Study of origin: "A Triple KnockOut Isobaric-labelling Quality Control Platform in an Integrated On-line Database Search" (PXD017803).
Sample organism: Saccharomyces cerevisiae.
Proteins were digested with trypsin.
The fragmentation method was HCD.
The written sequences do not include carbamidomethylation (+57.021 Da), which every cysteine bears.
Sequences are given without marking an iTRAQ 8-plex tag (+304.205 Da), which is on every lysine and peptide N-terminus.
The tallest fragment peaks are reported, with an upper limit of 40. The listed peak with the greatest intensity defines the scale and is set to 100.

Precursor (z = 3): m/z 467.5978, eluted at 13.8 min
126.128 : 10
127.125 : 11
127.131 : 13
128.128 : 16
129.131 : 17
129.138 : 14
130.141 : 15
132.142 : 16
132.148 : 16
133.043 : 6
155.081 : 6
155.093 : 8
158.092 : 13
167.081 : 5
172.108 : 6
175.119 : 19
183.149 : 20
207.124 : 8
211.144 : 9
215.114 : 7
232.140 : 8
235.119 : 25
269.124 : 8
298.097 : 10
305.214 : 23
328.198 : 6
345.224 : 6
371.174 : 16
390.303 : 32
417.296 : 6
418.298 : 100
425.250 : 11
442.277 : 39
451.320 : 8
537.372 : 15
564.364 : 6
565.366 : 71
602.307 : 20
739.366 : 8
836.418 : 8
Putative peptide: LFPHCPLGR
Reliability: 99%
Modifications: only the fixed ones; Mass error: +1.0 ppm; Explained intensity: 73%; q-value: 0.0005; Precursor neutral mass: 1399.772 Da; Stretches of unproven order: none
Fragment annotation:
* 133.043 = imm C(cam)
* 158.092 = y1-NH3
* 175.119 = y1
* 183.149 = internal-PL-CO
* 207.124 = internal-PH-CO
* 211.144 = internal-PL
* 215.114 = y2-NH3
* 232.140 = y2
* 235.119 = internal-PH
* 298.097 = internal-HC
* 305.214 = whole tag
* 328.198 = y3-NH3
* 345.224 = y3
* 371.174 = internal-CPL
* 390.303 = a1
* 418.298 = b1
* 425.250 = y4-NH3
* 442.277 = y4
* 537.372 = a2
* 565.366 = b2
* 602.307 = y5
* 739.366 = y6
* 836.418 = y7